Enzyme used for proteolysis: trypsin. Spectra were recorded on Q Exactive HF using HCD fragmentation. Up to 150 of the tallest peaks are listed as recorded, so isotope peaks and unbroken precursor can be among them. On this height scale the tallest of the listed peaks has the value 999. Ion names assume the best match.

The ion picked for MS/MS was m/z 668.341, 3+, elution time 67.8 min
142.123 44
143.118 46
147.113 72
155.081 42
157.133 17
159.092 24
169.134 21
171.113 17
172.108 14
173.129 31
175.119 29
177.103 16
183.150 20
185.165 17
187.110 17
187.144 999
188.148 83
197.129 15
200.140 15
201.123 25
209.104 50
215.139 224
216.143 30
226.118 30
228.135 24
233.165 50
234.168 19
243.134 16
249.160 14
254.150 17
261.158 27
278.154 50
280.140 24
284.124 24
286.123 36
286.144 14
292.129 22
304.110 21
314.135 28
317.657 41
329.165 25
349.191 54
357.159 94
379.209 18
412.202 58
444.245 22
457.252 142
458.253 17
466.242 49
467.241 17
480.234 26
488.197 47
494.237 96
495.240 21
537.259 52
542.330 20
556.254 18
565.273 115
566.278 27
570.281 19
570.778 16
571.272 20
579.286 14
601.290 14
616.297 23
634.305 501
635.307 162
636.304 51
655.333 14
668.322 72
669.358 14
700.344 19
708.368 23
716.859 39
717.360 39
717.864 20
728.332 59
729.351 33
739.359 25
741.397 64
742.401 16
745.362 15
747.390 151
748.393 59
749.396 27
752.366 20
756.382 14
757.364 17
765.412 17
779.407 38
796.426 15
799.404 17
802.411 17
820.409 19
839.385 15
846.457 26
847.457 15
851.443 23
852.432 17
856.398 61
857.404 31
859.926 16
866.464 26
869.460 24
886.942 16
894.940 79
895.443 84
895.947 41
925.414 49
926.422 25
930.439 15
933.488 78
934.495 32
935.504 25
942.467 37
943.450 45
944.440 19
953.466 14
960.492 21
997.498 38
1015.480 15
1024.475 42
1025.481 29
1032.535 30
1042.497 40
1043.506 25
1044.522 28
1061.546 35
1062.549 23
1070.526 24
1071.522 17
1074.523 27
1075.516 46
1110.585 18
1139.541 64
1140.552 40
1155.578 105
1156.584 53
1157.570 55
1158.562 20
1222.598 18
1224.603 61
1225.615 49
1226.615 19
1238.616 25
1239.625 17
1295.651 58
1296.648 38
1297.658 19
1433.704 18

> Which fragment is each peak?
147.113: y1+ +K
278.154: y2+ +M
349.191: y3+ +A
480.234: y4+ +M
537.259: y5+ +G
634.305: y6+ +P
317.657: y6++
747.390: y7+ +L
846.457: y8+ +V
933.488: y9+ +S
1061.546: y10+ +Q
1224.603: y11+ +Y
1295.651: y12+ +A
716.859: y13++ +H
894.940: y17++
215.139: b2+ +TI
708.368: b7+
779.407: b8+ +A
942.467: b9+ +Y
1070.526: b10+ +Q
1157.570: b11+ +S
579.286: b11++
1044.522: y10-NH3+
197.129: b2-H2O+
1139.541: b11-H2O+
570.281: b11-H2O++
1238.616: b12-H2O+
187.144: a2+
143.118: int VA-CO
155.081: int PG
171.113: int VA
187.110: int SV
209.104: int AH
280.140: int AHA
286.123: int PGM
292.129: int YQ
357.159: int PGMA
379.209: int VAHA
488.197: int PGMAM
188.148: a2+ isotope
216.143: b2+ isotope
570.778: b11-H2O++ isotope
635.307: y6+ isotope
717.360: y13++ isotope
717.864: y13++ 2nd isotope
748.393: y7+ isotope
749.396: y7+ 2nd isotope
847.457: y8+ isotope
895.443: y17++ isotope
895.947: y17++ 2nd isotope
934.495: y9+ isotope
935.504: y9+ 2nd isotope
1062.549: y10+ isotope
1071.522: b10+ isotope
1140.552: b11-H2O+ isotope
1225.615: y11+ isotope
1226.615: y11+ 2nd isotope
1239.625: b12-H2O+ isotope
1296.648: y12+ isotope
1297.658: y12+ 2nd isotope

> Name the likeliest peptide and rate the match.
1. TIADVAHAYQSVLPGMAMK (0.99)

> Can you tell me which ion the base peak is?
m/z 187.144 is due to a2+, that is, the first 2 residues (TI), charge 1+, minus CO.

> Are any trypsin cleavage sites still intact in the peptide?
No missed sites.

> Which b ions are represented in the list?
b2, b7, b8, b9, b10 and b11.

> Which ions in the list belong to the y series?
y1, y2, y3, y4, y5, y6, y7, y8, y9, y10, y11, y12, y13 and y17.